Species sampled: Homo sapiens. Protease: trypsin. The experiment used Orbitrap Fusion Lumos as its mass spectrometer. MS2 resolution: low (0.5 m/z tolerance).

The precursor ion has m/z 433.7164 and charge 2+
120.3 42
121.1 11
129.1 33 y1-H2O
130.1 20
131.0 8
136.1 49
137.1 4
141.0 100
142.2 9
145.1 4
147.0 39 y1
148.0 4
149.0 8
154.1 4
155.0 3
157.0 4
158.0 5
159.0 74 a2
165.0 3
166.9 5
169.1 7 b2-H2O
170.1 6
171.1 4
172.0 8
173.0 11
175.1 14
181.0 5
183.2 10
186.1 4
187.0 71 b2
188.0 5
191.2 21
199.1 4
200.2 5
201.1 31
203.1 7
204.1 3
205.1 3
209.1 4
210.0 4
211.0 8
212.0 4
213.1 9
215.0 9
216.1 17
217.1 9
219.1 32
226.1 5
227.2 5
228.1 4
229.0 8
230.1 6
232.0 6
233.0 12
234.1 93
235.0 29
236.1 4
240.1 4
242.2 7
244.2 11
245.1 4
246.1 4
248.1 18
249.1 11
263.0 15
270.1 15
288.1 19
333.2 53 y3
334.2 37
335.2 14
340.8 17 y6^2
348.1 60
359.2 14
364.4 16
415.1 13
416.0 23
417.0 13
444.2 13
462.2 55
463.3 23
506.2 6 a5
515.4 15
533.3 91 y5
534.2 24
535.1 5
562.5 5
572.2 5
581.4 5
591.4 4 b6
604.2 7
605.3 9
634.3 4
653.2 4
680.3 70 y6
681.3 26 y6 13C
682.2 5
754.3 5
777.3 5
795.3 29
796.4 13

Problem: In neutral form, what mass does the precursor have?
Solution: 865.418 Da, from (m/z − 1.00728) × 2.

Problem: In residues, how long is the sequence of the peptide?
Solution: Residues: 8.

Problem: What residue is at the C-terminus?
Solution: Lysine, i.e. K.

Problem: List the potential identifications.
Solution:
  [Acetyl]-GSFLSGEK, secure, 98%

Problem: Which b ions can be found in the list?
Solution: b2 and b6.

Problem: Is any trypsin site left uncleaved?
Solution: No site was missed.

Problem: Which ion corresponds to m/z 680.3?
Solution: m/z 680.3, ion y6, the last 6 residues (FLSGEK), charge 1+.